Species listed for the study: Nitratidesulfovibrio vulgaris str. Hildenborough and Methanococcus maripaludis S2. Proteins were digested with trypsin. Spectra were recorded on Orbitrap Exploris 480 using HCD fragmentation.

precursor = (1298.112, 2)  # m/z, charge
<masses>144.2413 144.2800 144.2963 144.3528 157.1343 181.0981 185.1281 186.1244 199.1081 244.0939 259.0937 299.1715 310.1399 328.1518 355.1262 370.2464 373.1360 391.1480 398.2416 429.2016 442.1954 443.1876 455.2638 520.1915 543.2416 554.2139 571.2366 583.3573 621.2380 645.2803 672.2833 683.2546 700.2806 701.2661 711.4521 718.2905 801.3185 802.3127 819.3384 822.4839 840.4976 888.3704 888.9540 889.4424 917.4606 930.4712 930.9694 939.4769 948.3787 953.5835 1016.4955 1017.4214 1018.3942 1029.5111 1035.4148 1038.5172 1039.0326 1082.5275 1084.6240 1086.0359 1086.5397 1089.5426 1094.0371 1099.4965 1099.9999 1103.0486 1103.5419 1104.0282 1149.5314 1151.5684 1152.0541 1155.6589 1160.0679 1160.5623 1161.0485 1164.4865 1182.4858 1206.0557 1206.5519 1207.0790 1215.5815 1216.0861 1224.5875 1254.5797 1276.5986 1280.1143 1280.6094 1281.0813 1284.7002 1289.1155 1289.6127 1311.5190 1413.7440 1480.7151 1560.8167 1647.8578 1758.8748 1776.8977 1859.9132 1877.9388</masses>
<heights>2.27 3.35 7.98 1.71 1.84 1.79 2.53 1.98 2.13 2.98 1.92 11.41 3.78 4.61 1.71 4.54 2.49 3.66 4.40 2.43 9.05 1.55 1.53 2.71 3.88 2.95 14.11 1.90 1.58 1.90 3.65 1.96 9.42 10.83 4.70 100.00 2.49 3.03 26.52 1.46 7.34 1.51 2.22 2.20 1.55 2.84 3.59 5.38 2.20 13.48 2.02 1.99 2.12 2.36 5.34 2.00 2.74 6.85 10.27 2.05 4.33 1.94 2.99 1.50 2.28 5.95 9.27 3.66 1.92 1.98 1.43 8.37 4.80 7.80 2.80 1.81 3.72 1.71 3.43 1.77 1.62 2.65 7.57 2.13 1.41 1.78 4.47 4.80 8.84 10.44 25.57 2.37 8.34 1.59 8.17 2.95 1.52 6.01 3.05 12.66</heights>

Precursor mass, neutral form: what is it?
Neutral mass = 2 × (m/z − 1.00728) = 2594.209 Da.

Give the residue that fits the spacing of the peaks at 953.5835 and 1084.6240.
Taking the difference yields 131.0405, in agreement with methionine (M), residue mass 131.0405.

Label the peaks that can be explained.
- 391.1480: y3
- 520.1915: y4
- 621.2380: y5
- 718.2905: y6
- 819.3384: y7
- 948.3787: y8
- 1035.4148: y9
- 1182.4858: y10
- 1311.5190: y11
- 1099.4965: y19 2+
- 1206.0557: y21 2+
- 185.1281: b2
- 299.1715: b3
- 398.2416: b4
- 455.2638: b5
- 583.3573: b6
- 711.4521: b7
- 840.4976: b8
- 953.5835: b9
- 1084.6240: b10
- 1155.6589: b11
- 1284.7002: b12
- 1413.7440: b13
- 1560.8167: b14
- 1647.8578: b15
- 1776.8977: b16
- 888.9540: b16 2+
- 1877.9388: b17
- 939.4769: b17 2+
- 1038.5172: b19 2+
- 1103.0486: b20 2+
- 1160.0679: b21 2+
- 1224.5875: b22 2+
- 259.0937: y2-H2O
- 373.1360: y3-H2O
- 700.2806: y6-H2O
- 701.2661: y6-NH3
- 802.3127: y7-NH3
- 1018.3942: y9-NH3
- 1164.4865: y10-H2O
- 822.4839: b8-H2O
- 1758.8748: b16-H2O
- 1859.9132: b17-H2O
- 930.4712: b17-H2O 2+
- 930.9694: b17-NH3 2+
- 1029.5111: b19-H2O 2+
- 1094.0371: b20-H2O 2+
- 1215.5815: b22-H2O 2+
- 1216.0861: b22-NH3 2+
- 157.1343: a2
- 370.2464: a4
- 1289.1155: precursor-H2O 2+
- 1289.6127: precursor-NH3 2+
- 181.0981: internal TP-H2O
- 186.1244: internal GK
- 199.1081: internal TP
- 244.0939: internal EN
- 310.1399: internal ETP-H2O
- 328.1518: internal ETP
- 429.2016: internal ETPT
- 442.1954: internal PTEN
- 571.2366: internal PTENE
- 1099.9999: y19 2+ iso1
- 1103.5419: b20 2+ iso1
- 1160.5623: b21 2+ iso1
- 1206.5519: y21 2+ iso1

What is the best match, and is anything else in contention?
ALNVGKKEIMAEEFSETPTENEE (confidence 0.99)

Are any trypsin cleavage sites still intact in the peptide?
2 found, after K6 and K7.